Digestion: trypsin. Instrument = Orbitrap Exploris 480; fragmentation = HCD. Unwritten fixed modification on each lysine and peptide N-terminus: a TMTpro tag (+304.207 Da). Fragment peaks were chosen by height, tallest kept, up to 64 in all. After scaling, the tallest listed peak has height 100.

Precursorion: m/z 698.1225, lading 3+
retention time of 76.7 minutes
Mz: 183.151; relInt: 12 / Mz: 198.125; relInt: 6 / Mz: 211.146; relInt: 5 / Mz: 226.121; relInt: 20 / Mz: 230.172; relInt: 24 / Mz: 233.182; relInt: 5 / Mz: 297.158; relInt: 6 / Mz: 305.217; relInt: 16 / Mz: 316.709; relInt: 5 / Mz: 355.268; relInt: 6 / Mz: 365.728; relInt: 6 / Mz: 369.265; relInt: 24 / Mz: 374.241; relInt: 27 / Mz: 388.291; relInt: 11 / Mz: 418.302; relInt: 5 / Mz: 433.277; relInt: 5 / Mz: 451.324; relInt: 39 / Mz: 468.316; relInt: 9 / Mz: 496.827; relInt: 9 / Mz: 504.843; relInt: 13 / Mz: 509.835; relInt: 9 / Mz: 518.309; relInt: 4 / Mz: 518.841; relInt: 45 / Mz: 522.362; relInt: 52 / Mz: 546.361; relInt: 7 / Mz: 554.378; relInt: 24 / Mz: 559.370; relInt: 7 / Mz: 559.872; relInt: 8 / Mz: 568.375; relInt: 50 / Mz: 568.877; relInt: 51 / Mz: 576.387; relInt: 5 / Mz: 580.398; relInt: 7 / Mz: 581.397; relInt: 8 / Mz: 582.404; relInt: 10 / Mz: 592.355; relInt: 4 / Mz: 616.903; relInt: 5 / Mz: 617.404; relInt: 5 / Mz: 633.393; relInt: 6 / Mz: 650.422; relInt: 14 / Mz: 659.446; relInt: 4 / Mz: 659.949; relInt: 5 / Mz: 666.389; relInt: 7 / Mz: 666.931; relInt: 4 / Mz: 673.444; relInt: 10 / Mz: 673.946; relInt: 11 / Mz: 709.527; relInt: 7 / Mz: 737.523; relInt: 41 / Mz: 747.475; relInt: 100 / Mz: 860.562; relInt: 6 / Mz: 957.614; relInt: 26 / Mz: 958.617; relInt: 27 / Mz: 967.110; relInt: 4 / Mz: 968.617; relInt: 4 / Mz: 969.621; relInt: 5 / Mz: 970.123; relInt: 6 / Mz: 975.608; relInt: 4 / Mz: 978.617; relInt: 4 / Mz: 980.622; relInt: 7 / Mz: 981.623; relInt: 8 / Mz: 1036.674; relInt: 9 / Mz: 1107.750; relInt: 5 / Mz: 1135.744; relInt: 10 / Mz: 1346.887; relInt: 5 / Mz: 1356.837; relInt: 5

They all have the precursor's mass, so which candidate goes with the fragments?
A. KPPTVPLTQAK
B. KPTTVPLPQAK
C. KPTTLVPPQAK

Option: B; peptide: KPTTVPLPQAK. Matched b and y ions per candidate: 5 for A, 16 for B and 11 for C.

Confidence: very high
Assignments: y1 = 451.324 | y2 = 522.362 | y3 = 650.422 | y4 = 747.475 | y4++ = 374.241 | y5 = 860.562 | y6 = 957.614 | b1 = 737.523 | b1++ = 369.265 | b3++ = 468.316 | b4 = 1036.674 | b4++ = 518.841 | b5 = 1135.744 | b5++ = 568.375 | b6++ = 616.903 | b7++ = 673.444 | y3-NH3 = 633.393 | y4-NH3++ = 365.728 | b4-H2O++ = 509.835 | b5-H2O++ = 559.370 | a1 = 709.527 | a5 = 1107.750 | internal-PL-CO = 183.151 | internal-PQ-CO = 198.125 | internal-PL = 211.146 | internal-PQ = 226.121 | internal-PQA = 297.158 | cleaved tag = 305.217 | b5-H2O++ 13C = 559.872 | b5++ 13C = 568.877 | b6++ 13C = 617.404 | b7++ 13C = 673.946 | y6 13C = 958.617